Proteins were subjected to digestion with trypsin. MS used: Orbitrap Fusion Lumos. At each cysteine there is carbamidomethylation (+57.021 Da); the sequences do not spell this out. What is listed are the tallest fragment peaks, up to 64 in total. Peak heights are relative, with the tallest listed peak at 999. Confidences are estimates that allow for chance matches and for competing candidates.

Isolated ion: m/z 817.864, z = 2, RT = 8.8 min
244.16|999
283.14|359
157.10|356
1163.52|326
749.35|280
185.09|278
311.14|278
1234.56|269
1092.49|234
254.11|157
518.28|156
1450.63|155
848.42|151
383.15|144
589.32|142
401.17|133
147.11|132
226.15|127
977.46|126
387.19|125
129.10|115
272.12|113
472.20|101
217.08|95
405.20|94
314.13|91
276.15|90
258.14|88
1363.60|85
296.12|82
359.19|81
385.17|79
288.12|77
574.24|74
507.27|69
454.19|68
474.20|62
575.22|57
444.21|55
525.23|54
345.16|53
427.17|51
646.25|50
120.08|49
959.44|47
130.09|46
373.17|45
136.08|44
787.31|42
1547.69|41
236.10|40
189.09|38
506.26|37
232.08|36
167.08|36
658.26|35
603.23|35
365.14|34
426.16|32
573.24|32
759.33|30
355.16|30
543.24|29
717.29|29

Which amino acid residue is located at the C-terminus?
K (lysine).

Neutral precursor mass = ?
1633.713 Da = 2 × (m/z − 1.00728).

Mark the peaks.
[(129.10, "y1-18"), (130.09, "y1-17"), (147.11, "y1"), (157.10, "a2"), (167.08, "b2-18"), (185.09, "b2"), (189.09, "internal SE-28"), (217.08, "internal SE"), (232.08, "internal CA"), (254.11, "b3-18"), (258.14, "y2-18"), (272.12, "b3"), (276.15, "y2"), (288.12, "internal SEA"), (296.12, "internal PSE-18"), (314.13, "internal PSE"), (345.16, "internal CAL"), (373.17, "a4"), (383.15, "b4-18"), (385.17, "internal PSEA"), (387.19, "y3-18"), (401.17, "b4"), (405.20, "y3"), (444.21, "a5"), (454.19, "b5-18"), (472.20, "b5"), (474.20, "internal CALE"), (518.28, "y4"), (525.23, "b6-18"), (543.24, "b6"), (589.32, "y5"), (749.35, "y6"), (787.31, "b8"), (848.42, "y7"), (977.46, "y8"), (1092.49, "y9"), (1163.52, "y10"), (1234.56, "y11"), (1363.60, "y12"), (1450.63, "y13"), (1547.69, "y14")]

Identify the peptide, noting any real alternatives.
- SPSEAADEVCALEEK 99%

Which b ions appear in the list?
b2, b3, b4, b5, b6 and b8.

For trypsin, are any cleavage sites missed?
The peptide contains none.